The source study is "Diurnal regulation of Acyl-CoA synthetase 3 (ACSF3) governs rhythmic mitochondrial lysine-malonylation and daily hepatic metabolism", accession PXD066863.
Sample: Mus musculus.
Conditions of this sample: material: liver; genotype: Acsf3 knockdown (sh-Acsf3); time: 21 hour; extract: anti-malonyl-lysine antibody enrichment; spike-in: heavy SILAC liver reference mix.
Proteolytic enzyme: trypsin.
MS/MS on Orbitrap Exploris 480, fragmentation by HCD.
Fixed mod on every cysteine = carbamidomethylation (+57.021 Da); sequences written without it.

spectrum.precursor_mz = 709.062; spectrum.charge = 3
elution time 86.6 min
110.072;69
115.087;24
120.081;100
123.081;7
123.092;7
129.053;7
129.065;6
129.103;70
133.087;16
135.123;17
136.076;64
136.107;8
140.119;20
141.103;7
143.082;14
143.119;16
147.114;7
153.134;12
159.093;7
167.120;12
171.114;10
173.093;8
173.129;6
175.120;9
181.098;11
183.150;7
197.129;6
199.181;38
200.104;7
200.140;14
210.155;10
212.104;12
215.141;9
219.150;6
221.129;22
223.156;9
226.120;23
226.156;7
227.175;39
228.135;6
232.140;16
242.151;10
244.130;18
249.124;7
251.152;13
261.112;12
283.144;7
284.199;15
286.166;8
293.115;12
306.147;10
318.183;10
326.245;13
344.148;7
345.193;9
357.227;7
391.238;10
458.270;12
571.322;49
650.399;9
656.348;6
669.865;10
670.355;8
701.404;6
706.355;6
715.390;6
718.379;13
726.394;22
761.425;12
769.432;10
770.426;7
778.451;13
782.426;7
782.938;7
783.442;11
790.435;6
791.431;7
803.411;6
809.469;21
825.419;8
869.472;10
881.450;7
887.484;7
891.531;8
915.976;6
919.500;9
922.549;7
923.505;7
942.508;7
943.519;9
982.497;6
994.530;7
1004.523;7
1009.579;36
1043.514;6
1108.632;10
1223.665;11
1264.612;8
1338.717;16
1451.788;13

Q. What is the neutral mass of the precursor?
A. 2124.164 Da [(m/z − 1.00728) × 3].

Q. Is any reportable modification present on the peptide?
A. Yes - a heavy SILAC label on K20.

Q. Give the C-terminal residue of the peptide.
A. Lysine, i.e. K.

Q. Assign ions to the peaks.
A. 153.13 -> y1, 210.16 -> y2, 357.23 -> y3, 458.27 -> y4, 809.47 -> y7, 922.55 -> y8, 1009.58 -> y9, 1108.63 -> y10, 1223.67 -> y11, 1338.72 -> y12, 669.87 -> y12^2, 1451.79 -> y13, 726.39 -> y13^2, 782.94 -> y14^2, 143.08 -> b2, 244.13 -> b3, 135.12 -> y1-18, 136.11 -> y1-17, 221.13 -> y4-17^2, 226.12 -> b3-18, 115.09 -> a2, 284.20 -> int. GLI, 306.15 -> int. TFG, 318.18 -> int. FGL, 344.15 -> int. LDD, 110.07 -> Imm-H, 120.08 -> Imm-F, 783.44 -> y14^2 M+1

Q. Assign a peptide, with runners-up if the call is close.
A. AATFGLILDDVSLTHLTFGK[Label:13C(6)]
Certainty: secure, 99%

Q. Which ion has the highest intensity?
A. The peak at m/z 120.081 is Imm-F: the immonium ion of phenylalanine.

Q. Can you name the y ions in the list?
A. y1, y2, y3, y4, y7, y8, y9, y10, y11, y12, y13 and y14.

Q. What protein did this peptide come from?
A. Prohibitin 1 (Phb1, P67778), residues 158 to 177; the same sequence is also encoded elsewhere (other genes: 1).

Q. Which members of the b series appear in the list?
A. b2 and b3.